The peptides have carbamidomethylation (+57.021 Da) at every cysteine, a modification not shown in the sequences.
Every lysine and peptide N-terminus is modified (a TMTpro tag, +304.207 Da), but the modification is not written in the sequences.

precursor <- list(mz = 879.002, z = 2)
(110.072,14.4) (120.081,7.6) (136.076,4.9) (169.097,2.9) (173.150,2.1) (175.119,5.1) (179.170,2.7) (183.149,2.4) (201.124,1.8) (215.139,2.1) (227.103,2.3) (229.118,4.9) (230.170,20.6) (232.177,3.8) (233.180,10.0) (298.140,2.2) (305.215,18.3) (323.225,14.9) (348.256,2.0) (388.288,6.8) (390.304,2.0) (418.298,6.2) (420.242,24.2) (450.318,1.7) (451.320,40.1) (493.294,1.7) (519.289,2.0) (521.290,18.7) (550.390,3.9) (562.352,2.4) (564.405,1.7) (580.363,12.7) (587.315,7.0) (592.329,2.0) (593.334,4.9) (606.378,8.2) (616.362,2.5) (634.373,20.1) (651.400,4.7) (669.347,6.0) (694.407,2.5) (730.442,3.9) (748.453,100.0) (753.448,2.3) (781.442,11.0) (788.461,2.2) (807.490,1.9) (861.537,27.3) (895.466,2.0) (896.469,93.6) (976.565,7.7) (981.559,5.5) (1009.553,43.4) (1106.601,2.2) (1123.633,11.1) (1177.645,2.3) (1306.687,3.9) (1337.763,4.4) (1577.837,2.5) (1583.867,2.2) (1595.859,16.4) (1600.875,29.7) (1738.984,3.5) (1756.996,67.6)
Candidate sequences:
* DTIFDIPAEK, secure, 99%
Modified residues: only the fixed ones | Chemical formula: C68[13C]14H131N13[15N]4O24 | Matched intensity: 74% | Protein's organism: Python bivittatus | Precursor neutral mass: 1755.989 Da | Residues whose order the peaks leave open: none
Matched peaks: y1 = 451.32 | y2 = 580.36 | y3 = 651.40 | y4 = 748.45 | y5 = 861.54 | y6 = 976.57 | y7 = 1123.63 | y9 = 1337.76 | b1 = 420.24 | b2 = 521.29 | b3 = 634.37 | b4 = 781.44 | b5 = 896.47 | b6 = 1009.55 | b7 = 1106.60 | b8 = 1177.65 | b9 = 1306.69 | y2-H2O = 562.35 | y4-H2O = 730.44 | b3-H2O = 616.36 | a2 = 493.29 | a3 = 606.38 | a4 = 753.45 | a6 = 981.56 | prec = 1757.00 | internal PA = 169.10 | internal DI-CO = 201.12 | internal TI = 215.14 | internal DI = 229.12 | internal PAE = 298.14 | F immonium = 120.08 | tag ion = 305.22

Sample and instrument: Sample organism: Python bivittatus. Recorded for this sample: material: heart ventricle tissue; mixed: pooled feeding timepoints (TMT multiplex). The protease used was trypsin. Tandem mass spectra were obtained on Q Exactive HF-X. Processing: isotope clusters collapsed and converted to charge 1; other peaks left as measured.